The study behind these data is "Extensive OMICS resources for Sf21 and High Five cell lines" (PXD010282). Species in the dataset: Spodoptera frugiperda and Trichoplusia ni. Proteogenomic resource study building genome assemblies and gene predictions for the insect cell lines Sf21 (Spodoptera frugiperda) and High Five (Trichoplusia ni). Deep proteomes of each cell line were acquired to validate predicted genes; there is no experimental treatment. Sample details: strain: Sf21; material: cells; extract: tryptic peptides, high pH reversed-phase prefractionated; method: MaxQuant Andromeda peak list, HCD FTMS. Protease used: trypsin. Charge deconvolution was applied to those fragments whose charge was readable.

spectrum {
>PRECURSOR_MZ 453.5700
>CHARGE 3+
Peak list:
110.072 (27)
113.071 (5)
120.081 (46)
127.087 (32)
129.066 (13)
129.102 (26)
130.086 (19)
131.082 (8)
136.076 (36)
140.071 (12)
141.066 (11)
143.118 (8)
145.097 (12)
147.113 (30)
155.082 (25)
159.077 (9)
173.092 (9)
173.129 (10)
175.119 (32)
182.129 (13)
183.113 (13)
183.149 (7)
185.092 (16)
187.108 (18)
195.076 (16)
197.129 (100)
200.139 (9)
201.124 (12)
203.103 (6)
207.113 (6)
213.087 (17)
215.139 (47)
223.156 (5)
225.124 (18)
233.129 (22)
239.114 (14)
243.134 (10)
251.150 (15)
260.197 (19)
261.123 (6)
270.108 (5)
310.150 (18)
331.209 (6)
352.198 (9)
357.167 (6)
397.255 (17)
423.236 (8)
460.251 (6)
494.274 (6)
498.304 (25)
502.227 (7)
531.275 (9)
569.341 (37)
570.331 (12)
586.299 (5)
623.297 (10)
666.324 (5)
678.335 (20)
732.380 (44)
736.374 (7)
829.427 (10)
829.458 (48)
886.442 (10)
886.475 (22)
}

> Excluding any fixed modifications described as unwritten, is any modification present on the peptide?
No, none to report.

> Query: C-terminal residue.
Lysine (K).

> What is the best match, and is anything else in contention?
ELETGPYATHLK
Match confidence: high

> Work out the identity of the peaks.
110.072 = immonium H, 129.102 = y1-H2O, 130.086 = y1-NH3, 136.076 = immonium Y, 147.113 = y1, 215.139 = a2, 225.124 = b2-H2O, 243.134 = b2, 260.197 = y2, 310.150 = internal ATH, 352.198 = internal THL, 397.255 = y3, 423.236 = internal ATHL, 498.304 = y4, 569.341 = y5, 829.458 = y7, 886.475 = y8

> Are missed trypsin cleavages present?
No, none.